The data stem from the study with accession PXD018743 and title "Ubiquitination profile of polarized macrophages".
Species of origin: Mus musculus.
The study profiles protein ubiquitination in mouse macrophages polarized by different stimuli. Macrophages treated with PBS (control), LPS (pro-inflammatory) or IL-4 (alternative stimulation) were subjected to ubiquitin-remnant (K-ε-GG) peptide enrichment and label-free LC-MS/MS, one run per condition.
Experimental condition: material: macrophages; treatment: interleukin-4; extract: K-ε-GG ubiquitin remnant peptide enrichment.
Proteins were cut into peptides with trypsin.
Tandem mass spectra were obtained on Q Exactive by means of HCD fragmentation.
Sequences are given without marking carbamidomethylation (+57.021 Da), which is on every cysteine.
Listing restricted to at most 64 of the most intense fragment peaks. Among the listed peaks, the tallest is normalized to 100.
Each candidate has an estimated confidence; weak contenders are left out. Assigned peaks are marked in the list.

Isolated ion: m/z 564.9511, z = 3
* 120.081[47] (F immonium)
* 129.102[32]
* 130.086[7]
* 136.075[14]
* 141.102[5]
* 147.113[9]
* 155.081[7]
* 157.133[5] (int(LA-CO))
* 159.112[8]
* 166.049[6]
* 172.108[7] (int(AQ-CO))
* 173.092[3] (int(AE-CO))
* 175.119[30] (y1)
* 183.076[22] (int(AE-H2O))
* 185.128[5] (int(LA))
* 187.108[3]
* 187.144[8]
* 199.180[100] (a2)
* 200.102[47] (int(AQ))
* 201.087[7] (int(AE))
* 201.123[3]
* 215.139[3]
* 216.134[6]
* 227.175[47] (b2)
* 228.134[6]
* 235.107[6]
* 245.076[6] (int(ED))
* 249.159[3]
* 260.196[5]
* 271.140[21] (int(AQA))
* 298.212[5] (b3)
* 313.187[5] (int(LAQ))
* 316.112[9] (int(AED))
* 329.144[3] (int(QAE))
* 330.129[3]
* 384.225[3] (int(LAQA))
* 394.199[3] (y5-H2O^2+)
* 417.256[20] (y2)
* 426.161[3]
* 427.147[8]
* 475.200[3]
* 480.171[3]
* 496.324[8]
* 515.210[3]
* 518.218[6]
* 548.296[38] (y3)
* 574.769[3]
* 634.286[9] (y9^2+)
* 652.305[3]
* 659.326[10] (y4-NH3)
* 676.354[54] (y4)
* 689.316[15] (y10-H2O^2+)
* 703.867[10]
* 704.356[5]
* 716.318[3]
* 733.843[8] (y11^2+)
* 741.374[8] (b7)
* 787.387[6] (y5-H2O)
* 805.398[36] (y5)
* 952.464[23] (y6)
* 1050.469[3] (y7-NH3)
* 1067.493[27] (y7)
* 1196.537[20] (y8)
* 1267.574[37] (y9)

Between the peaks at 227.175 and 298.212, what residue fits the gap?
The spacing of 71.037 matches alanine (A), whose residue mass is 71.037.

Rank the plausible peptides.
#1 LLAQAEDFEQMK[GG]R (very strong)

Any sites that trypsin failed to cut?
Zero missed sites.

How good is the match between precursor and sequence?
Calculation gives m/z 564.9506, hence an error of +0.8 ppm.